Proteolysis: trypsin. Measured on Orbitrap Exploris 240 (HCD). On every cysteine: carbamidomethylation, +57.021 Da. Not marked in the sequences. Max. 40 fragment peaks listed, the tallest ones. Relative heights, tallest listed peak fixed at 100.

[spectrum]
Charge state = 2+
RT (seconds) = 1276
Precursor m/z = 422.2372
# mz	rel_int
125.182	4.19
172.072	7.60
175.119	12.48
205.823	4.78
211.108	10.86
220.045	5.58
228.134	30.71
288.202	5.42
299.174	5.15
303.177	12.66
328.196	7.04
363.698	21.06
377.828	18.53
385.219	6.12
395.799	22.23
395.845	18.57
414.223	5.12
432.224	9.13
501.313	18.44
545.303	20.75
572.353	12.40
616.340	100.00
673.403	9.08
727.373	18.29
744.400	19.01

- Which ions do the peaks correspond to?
  175.119 -> y1 +R; 303.177 -> y2 +Q; 432.224 -> y3 +E; 545.303 -> y4 +L; 616.340 -> y5 +A; 744.400 -> y6 +Q; 228.134 -> b2 +VQ; 299.174 -> b3 +A; 727.373 -> y6-NH3; 363.698 -> y6-H2O^2; 211.108 -> b2-NH3

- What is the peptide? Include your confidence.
  VQALEQR, high

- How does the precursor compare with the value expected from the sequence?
  -1.4 ppm, based on a calculated m/z of 422.2378.

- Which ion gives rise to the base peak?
  The peak at m/z 616.340 comes from y5, that is, the last 5 residues (ALEQR), charge 1+.

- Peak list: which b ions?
  b2 and b3.